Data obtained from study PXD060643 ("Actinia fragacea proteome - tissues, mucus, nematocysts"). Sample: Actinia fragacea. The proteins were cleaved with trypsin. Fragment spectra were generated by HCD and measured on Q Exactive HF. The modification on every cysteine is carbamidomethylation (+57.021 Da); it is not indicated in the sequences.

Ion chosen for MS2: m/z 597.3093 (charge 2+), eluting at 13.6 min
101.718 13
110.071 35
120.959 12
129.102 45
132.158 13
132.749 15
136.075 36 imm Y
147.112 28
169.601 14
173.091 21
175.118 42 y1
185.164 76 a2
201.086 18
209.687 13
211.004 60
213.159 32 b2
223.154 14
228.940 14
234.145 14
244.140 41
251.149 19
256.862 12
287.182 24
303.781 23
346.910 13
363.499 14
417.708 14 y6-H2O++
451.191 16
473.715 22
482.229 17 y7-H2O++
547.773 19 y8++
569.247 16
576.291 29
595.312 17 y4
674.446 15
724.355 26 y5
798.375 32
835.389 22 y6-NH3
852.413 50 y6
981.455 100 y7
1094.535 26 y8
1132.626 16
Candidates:
1. VLEQEEYKR: 0.99
Monoisotopic mass: 1192.6088 Da; Precursor error: -4.0 ppm; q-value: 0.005; Protein: Myosin heavy chain, striated muscle-like isoform X1 (LOC116299520, A0A6P8IE54); Location: 492-500; Measured neutral mass: 1192.604 Da; Residues the ladder does not order: E6-K8